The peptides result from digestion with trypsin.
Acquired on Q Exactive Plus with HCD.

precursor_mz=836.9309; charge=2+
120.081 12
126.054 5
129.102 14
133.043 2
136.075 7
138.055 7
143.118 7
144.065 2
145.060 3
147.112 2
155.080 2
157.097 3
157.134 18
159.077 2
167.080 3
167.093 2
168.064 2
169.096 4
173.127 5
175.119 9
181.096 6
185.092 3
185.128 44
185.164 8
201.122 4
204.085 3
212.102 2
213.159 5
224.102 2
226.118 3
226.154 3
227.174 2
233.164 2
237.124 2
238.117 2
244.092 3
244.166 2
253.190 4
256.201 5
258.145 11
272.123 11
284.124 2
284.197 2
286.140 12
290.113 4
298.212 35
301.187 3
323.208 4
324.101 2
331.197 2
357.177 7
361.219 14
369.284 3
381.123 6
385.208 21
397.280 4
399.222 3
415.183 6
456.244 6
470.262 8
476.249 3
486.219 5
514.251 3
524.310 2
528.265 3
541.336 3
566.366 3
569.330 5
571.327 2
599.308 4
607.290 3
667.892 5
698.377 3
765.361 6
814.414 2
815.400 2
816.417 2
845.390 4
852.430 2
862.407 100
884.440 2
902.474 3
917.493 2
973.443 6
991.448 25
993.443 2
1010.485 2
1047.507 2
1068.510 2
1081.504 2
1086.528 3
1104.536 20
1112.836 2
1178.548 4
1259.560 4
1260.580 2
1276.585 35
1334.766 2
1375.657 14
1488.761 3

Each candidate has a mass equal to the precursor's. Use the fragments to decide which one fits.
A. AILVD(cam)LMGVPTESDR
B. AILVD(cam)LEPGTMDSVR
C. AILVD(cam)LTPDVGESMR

Chosen: B (AILVD(cam)LEPGTMDSVR). Matches (b and y ions) = 10 for A, 15 for B and 10 for C.

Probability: 90%
Peak identities:
155.080	int(PG)
157.134	a2
159.077	int(GT)
175.119	y1
185.128	b2
185.164	int(LV-CO)
213.159	int(LV)
227.174	int(IL)
258.145	int(D(cam)L-CO)
272.123	int(VD(cam))
284.124	int(EPG)
286.140	int(D(cam)L)
298.212	b3
361.219	y3
369.284	a4
385.208	int(LVD(cam))
397.280	b4
415.183	int(D(cam)LE)
476.249	y4
514.251	int(VD(cam)LE)
541.336	a5
569.330	b5
607.290	y5
765.361	y7
845.390	y8-NH3
862.407	y8
973.443	y9-H2O
991.448	y9
1086.528	y10-H2O
1104.536	y10
1259.560	y11-NH3
1276.585	y11
1375.657	y12
1488.761	y13